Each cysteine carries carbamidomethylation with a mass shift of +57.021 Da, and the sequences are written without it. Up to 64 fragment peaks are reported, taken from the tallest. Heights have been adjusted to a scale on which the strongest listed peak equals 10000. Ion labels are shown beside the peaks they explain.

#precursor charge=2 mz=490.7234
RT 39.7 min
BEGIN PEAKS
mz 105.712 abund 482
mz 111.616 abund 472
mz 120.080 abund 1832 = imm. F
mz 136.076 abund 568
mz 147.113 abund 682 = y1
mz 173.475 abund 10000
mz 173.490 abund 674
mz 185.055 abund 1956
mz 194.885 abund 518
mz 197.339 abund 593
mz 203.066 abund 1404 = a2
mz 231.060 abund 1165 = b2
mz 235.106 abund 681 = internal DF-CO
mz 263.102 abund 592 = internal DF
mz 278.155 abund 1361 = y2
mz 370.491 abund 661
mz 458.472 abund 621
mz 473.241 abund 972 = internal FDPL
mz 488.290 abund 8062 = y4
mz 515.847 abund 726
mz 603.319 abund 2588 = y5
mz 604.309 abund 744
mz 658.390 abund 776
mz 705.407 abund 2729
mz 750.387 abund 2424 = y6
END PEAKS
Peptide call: DDFDPLMK (99%)
Mods: none | Calculated mass: 979.4321 Da | Bonds covered: 5 of 7 | Source protein: CCR4-Not complex subunit Not1 (not1, B6K4N5) | Species: Schizosaccharomyces japonicus | Residues the ladder does not order: P5-L6

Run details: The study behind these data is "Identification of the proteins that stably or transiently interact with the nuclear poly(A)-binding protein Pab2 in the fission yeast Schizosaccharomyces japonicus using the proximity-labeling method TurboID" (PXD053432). The sample was obtained from Schizosaccharomyces japonicus. Conditions of this sample: material: vegetative cells; genotype: Pab2-TurboID fusion; treatment: bait: Pab2-TurboID proximity labeling; extract: streptavidin enrichment of biotinylated proteins. Cleavage enzyme: trypsin. Spectra from Orbitrap Fusion, fragmentation method HCD.